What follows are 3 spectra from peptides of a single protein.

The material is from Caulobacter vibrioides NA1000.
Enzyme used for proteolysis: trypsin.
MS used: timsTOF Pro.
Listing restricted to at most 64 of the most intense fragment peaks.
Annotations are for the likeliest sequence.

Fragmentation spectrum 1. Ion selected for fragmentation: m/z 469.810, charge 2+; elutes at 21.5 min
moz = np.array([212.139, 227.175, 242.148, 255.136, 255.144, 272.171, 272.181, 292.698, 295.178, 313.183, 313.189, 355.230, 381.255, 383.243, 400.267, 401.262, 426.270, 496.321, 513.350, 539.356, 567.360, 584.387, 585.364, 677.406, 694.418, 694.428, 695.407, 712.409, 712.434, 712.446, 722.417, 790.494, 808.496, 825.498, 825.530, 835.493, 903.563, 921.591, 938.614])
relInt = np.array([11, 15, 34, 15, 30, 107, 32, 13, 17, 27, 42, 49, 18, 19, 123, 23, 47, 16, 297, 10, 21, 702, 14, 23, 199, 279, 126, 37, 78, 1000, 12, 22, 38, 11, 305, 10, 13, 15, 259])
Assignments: 272.17: y2 +PR, 400.27: y3 +K, 513.35: y4 +L, 584.39: y5 +A, 292.70: y5²⁺, 712.45: y6 +Q, 825.53: y7 +L, 227.18: b2 +LL, 355.23: b3 +Q, 426.27: b4 +A, 539.36: b5 +L, 255.14: y2-NH3, 383.24: y3-NH3, 496.32: y4-NH3, 567.36: y5-NH3, 808.50: y7-NH3, 938.61: precursor, 242.15: internal LQ, 313.19: internal LQA
Interpretation: LLQALKPR [99%]

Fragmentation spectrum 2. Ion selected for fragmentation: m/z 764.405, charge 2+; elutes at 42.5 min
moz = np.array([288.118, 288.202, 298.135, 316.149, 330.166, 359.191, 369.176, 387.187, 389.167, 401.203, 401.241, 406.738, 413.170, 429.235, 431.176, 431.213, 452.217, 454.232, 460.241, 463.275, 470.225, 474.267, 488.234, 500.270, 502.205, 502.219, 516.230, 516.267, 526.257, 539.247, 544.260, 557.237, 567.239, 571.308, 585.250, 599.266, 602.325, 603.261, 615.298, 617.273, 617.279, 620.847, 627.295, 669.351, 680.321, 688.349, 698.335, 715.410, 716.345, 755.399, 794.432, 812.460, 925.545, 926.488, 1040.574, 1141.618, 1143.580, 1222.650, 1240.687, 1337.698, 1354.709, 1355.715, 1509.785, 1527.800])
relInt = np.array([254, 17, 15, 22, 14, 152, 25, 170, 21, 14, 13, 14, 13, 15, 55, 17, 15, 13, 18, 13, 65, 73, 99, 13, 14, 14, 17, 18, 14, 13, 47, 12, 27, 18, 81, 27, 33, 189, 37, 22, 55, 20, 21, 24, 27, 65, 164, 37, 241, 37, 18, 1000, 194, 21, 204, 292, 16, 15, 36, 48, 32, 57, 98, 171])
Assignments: 288.20: y2 +LR, 474.27: y4 +DA, 602.33: y5 +Q, 715.41: y6 +L, 812.46: y7 +P, 406.74: y7²⁺, 925.55: y8 +L, 463.28: y8²⁺, 1040.57: y9 +D, 1141.62: y10 +T, 571.31: y10²⁺, 1240.69: y11 +V, 620.85: y11²⁺, 1355.72: y12 +D, 288.12: b3 +TAD, 387.19: b4 +V, 488.23: b5 +T, 603.26: b6 +D, 716.35: b7 +L, 926.49: b9 +PL, 1337.70: y12-H2O, 669.35: y12-H2O²⁺, 369.18: b4-H2O, 470.23: b5-H2O, 585.25: b6-H2O, 698.34: b7-H2O, 359.19: a4, 460.24: a5, 688.35: a7, 755.40: precursor-H2O²⁺, 1527.80: precursor, 316.15: internal DVT, 330.17: internal TDL, 429.24: internal VTDL, 431.18: internal DVTD, 454.23: internal PLQD
Interpretation: TADVTDLPLQDALR [99%]

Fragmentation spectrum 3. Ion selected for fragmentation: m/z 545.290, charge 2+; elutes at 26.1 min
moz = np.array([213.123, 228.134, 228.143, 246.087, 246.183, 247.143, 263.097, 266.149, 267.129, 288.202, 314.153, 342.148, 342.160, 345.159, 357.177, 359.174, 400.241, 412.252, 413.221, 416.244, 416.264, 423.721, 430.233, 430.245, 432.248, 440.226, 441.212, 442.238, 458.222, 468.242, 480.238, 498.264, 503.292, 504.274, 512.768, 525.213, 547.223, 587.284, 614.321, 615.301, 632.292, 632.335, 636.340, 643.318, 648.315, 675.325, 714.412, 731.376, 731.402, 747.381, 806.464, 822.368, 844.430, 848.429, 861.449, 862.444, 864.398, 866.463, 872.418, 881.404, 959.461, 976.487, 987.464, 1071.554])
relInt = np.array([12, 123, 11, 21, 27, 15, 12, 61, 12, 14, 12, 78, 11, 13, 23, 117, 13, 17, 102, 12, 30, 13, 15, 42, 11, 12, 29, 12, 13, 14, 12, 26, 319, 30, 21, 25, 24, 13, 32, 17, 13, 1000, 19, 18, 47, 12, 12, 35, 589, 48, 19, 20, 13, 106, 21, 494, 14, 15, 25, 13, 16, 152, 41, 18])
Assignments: 288.20: y2 +IR, 416.26: y3 +Q, 503.29: y4 +S, 632.34: y5 +E, 731.40: y6 +V, 862.44: y7 +M, 976.49: y8 +N, 228.13: b2 +LN, 359.17: b3 +M, 587.28: b5 +VE, 614.32: y5-H2O, 844.43: y7-H2O, 959.46: y8-NH3, 480.24: y8-NH3²⁺, 342.15: b3-NH3, 441.21: b4-NH3, 345.16: internal NMV, 458.22: internal ESQI
Interpretation: LNMVESQIR [99%]

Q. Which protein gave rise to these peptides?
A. Protein-L-isoaspartate O-methyltransferase (CCNA_01378, A0A0H3C774).

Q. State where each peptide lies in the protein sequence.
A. LNMVESQIR (10-18), TADVTDLPLQDALR (19-32), LLQALKPR (71-78).

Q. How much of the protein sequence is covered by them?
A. Out of 190 residues, 31; that is 16%.